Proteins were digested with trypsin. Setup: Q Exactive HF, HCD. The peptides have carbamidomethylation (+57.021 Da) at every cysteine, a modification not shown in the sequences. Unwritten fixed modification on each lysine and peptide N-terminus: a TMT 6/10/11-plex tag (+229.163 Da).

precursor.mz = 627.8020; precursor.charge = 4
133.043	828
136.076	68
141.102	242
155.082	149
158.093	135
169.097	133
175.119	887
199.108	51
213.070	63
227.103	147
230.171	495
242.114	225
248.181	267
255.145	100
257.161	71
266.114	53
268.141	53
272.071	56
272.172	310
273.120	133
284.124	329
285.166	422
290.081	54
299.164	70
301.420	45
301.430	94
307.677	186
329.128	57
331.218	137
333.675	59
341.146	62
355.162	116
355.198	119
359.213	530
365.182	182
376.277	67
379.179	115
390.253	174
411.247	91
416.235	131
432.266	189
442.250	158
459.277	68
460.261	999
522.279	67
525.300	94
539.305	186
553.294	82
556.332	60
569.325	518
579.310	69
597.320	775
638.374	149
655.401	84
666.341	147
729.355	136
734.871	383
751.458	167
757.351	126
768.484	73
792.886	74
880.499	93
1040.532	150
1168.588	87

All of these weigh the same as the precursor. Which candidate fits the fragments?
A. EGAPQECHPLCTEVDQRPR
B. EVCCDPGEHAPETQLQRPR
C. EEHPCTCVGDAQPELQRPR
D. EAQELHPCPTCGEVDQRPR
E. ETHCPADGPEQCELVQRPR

E fits best.

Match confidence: 90%
Marked peaks: 175.119 = y1 | 272.172 = y2 | 556.332 = y4 | 655.401 = y5 | 768.484 = y6 | 734.871 = y12++ | 359.213 = b1 | 460.261 = b2 | 597.320 = b3 | 299.164 = b3++ | 757.351 = b4 | 379.179 = b4++ | 158.093 = y1-NH3 | 255.145 = y2-NH3 | 411.247 = y3-NH3 | 539.305 = y4-NH3 | 638.374 = y5-NH3 | 751.458 = y6-NH3 | 880.499 = y7-NH3 | 1040.532 = y8-NH3 | 1168.588 = y9-NH3 | 442.250 = b2-H2O | 579.310 = b3-H2O | 331.218 = a1 | 432.266 = a2 | 569.325 = a3 | 729.355 = a4 | 141.102 = int. PA-CO | 155.082 = int. GP | 169.097 = int. PA | 199.108 = int. PE-CO | 227.103 = int. PE | 272.071 = int. CE-H2O | 284.124 = int. PAD | 285.166 = int. QR | 290.081 = int. CE | 329.128 = int. CPA | 341.146 = int. PADG | 355.162 = int. PEQ | 133.043 = immonium C(cam) | 230.171 = whole tag